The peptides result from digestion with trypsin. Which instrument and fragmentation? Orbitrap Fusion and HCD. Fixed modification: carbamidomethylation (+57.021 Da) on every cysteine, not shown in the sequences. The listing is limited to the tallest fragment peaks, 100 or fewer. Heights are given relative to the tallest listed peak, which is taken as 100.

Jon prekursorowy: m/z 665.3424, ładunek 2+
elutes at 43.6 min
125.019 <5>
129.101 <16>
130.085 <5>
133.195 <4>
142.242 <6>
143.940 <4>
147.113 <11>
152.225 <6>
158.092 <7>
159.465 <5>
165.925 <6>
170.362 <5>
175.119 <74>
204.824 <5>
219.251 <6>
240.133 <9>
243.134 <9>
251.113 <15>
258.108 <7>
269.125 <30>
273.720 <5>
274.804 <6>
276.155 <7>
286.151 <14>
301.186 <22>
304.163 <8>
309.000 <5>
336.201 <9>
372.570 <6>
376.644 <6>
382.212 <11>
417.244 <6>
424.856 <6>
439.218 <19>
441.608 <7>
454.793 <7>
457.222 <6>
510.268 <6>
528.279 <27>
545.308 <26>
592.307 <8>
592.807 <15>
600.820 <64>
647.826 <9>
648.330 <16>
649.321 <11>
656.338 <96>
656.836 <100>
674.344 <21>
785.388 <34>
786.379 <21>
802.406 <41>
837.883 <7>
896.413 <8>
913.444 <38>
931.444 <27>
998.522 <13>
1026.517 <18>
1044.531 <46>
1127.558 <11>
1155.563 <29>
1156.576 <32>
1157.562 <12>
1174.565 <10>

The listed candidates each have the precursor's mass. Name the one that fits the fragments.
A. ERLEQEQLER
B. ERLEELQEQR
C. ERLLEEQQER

A fits best.

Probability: 99%
Annotated peaks:
158.09,y1-NH3
175.12,y1
243.13,int. LE
258.11,int. EQ
269.13,b2-NH3
286.15,b2
304.16,y2
382.21,b3-NH3
417.24,y3
457.22,b7(2+)
510.27,b4-H2O
528.28,b4
545.31,y4
592.31,y9-NH3(2+)
600.82,y9(2+)
656.34,b5
656.84,precursor-NH3(2+)
674.34,y5
785.39,b6
802.41,y6
896.41,b7-NH3
913.44,b7
931.44,y7
998.52,a8
1026.52,b8
1044.53,y8
1155.56,b9
1156.58,b9 iso1